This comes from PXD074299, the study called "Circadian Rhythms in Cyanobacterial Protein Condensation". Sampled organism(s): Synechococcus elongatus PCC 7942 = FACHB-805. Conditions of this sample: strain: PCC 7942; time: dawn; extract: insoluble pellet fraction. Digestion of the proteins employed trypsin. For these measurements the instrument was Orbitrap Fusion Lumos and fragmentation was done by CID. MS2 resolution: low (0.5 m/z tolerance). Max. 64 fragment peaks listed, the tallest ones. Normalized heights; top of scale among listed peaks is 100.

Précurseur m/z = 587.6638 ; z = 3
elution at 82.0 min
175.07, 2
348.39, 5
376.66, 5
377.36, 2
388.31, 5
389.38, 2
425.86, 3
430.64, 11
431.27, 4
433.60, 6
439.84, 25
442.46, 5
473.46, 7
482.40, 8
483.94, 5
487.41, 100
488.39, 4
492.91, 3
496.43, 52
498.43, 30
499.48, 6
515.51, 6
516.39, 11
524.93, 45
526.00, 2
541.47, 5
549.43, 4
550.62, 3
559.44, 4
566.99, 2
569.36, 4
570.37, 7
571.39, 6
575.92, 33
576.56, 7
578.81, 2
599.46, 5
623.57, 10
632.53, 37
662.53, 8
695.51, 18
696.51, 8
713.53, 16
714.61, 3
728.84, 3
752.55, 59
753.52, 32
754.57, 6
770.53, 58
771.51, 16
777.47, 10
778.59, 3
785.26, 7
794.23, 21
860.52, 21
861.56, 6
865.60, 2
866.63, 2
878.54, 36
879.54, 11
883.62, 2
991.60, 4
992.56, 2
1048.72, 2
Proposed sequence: (+229.16)-N(+0.98)GFIDTIGNTPLIR
ID confidence: high
Alternative assignments: none in contention
Molecular formula: C76[13C]4H130N19[15N]O24
Monoisotopic mass: 1759.9671 Da
Precursor mass error: +1.4 ppm
Matched intensity: 66%
Protein: cysteine synthase (Synpcc7942_0171, Q31RW6)
Protein positions: 49-62
Taxon: Synechococcus elongatus
Precursor neutral mass: 1759.970 Da
Identified fragments: 439.84 b6++ | 442.46 y8++ | 487.41 b7-H2O++ | 492.91 y9++ | 496.43 b7++ | 498.43 y4 | 499.48 y4 isotope | 524.93 b8++ | 549.43 b3 | 599.46 y5 | 623.57 b10-H2O++ | 632.53 b10++ | 662.53 b4 | 695.51 y6-H2O | 713.53 y6 | 714.61 y6 isotope | 770.53 y7 | 771.51 y7 isotope | 777.47 b5 | 778.59 b5 isotope | 794.23 b13++ | 860.52 b6-H2O | 865.60 y8-H2O | 878.54 b6 | 879.54 b6 isotope | 883.62 y8 | 991.60 b7 | 992.56 b7 isotope | 1048.72 b8